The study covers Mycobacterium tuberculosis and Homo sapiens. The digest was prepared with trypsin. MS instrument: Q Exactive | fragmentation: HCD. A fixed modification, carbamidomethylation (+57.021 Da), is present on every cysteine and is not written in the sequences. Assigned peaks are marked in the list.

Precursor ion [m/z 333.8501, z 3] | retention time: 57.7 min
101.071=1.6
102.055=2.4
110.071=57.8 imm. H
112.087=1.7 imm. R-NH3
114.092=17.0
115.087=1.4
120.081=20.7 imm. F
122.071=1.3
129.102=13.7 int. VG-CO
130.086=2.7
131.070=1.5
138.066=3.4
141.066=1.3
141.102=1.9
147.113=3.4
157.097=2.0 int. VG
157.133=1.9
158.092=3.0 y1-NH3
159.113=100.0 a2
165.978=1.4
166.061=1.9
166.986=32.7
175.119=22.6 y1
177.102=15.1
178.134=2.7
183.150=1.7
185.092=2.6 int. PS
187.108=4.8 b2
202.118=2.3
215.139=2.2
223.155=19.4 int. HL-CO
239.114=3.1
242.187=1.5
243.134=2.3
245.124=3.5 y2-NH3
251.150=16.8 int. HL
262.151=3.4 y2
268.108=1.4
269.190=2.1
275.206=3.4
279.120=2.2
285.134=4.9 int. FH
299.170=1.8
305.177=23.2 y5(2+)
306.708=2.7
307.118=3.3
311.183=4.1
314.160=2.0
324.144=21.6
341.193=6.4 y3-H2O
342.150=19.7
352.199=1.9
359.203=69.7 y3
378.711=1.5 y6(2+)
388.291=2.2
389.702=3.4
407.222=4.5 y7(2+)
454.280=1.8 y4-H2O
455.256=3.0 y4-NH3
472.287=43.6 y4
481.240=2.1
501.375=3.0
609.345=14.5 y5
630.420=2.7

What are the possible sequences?
* SVGFHLPSR, 0.99

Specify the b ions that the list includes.
b2.

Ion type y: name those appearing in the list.
y1, y2, y3, y4, y5, y6 and y7.

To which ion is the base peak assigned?
m/z 159.113 is due to a2, that is, the first 2 residues (SV), charge 1+, minus CO.